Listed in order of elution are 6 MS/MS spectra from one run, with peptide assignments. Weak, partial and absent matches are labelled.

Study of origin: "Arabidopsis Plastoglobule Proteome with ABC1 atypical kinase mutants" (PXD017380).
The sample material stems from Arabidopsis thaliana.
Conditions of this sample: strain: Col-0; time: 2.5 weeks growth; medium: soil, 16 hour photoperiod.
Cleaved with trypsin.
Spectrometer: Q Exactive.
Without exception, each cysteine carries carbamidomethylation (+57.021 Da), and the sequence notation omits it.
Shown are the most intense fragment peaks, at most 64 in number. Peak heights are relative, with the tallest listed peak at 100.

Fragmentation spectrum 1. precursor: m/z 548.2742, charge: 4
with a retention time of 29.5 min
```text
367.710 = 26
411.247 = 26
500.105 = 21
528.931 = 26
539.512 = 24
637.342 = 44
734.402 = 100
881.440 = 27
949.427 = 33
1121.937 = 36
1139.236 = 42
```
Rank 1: KFGFVETQKEDM[Oxidation]PPEHVR
Certainty: toss-up
Assigned peaks:
| m/z | ion |
|---|---|
| 734.402 | y6 |
| 637.342 | y5 |
| 949.427 | y16-NH3(2+) |
| 881.440 | y7 |
| 411.247 | y3 |

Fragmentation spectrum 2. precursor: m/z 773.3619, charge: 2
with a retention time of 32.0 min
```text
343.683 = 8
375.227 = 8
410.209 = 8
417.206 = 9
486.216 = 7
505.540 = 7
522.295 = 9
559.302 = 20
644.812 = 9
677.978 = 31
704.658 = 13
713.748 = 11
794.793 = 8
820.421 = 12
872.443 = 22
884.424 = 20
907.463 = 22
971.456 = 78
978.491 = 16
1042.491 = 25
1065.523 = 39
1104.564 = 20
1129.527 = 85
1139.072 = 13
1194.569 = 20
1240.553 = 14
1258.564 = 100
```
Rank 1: TSVESASSQM[Oxidation]FIDK
Certainty: near certain
Elemental formula: C64H104N16O26S | Share of listed intensity explained: 73% | Backbone bonds with an ion: 7 of 13
Assigned peaks:
| m/z | ion |
|---|---|
| 1258.564 | y11 |
| 1129.527 | y10 |
| 971.456 | y8 |
| 1065.523 | y10-CH4SO |
| 1042.491 | y9 |
| 907.463 | y8-CH4SO |
| 884.424 | y7 |
| 1194.569 | y11-CH4SO |
| 978.491 | y9-CH4SO |
| 1240.553 | y11-H2O |
| 820.421 | y7-CH4SO |
| 522.295 | y4 |
| 417.206 | b4 |
| 375.227 | y3 |
| 486.216 | b5-H2O |

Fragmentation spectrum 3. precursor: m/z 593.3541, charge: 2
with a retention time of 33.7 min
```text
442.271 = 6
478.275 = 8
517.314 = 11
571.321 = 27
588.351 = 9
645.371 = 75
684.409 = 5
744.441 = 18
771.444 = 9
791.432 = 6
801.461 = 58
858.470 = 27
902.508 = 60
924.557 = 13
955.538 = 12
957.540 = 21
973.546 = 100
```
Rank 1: VLATGVGAALSAR
Certainty: near certain
Elemental formula: C51H92N16O16 | Share of listed intensity explained: 82% | Backbone bonds with an ion: 7 of 12
Assigned peaks:
| m/z | ion |
|---|---|
| 973.546 | y11 |
| 645.371 | y7 |
| 902.508 | y10 |
| 801.461 | y9 |
| 571.321 | y6-NH3 |
| 744.441 | y8 |
| 955.538 | y11-H2O |
| 517.314 | y5 |
| 588.351 | y6 |
| 478.275 | y11-H2O(2+) |
| 442.271 | b5 |

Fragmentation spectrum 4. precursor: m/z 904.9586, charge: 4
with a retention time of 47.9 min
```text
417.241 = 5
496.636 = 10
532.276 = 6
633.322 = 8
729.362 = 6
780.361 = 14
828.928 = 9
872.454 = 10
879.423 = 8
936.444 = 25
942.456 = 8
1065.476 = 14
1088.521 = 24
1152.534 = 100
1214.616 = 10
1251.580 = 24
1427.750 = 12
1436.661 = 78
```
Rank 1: VVQLTAFHPFESALDALNQVNAVSEGVM[Oxidation]TDELR
Certainty: very likely
Elemental formula: C158H250N42O53S | Share of listed intensity explained: 86% | Backbone bonds with an ion: 11 of 32
Assigned peaks:
| m/z | ion |
|---|---|
| 1152.534 | y10 |
| 1436.661 | y13 |
| 936.444 | y8 |
| 1251.580 | y11 |
| 1088.521 | y10-CH4SO |
| 1065.476 | y9 |
| 780.361 | y6 |
| 1427.750 | b13 |
| 879.423 | y7 |
| 633.322 | y5 |
| 532.276 | y4 |
| 417.241 | y3 |

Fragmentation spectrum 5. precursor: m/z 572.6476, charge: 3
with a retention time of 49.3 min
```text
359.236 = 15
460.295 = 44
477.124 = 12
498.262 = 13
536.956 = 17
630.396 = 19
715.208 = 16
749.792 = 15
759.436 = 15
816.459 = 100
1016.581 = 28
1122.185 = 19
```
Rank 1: DGVSELVSIGEAVTALR
Certainty: very likely
Elemental formula: C73H126N20O27 | Share of listed intensity explained: 71% | Backbone bonds with an ion: 6 of 16
Assigned peaks:
| m/z | ion |
|---|---|
| 816.459 | y8 |
| 460.295 | y4 |
| 1016.581 | y10 |
| 630.396 | y6 |
| 359.236 | y3 |
| 759.436 | y7 |

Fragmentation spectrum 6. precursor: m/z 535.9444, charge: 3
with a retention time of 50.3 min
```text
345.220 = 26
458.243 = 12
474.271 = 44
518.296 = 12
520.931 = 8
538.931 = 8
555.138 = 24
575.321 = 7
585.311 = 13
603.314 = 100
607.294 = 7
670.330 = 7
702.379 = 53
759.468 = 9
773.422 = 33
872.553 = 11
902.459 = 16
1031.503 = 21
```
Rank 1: SFLGAVEEAVEEIGR
Certainty: near certain
Elemental formula: C70H112N18O25 | Share of listed intensity explained: 76% | Backbone bonds with an ion: 7 of 14
Assigned peaks:
| m/z | ion |
|---|---|
| 603.314 | y5 |
| 702.379 | y6 |
| 474.271 | y4 |
| 773.422 | y7 |
| 345.220 | y3 |
| 1031.503 | y9 |
| 902.459 | y8 |
| 458.243 | b5-H2O |
| 575.321 | b6 |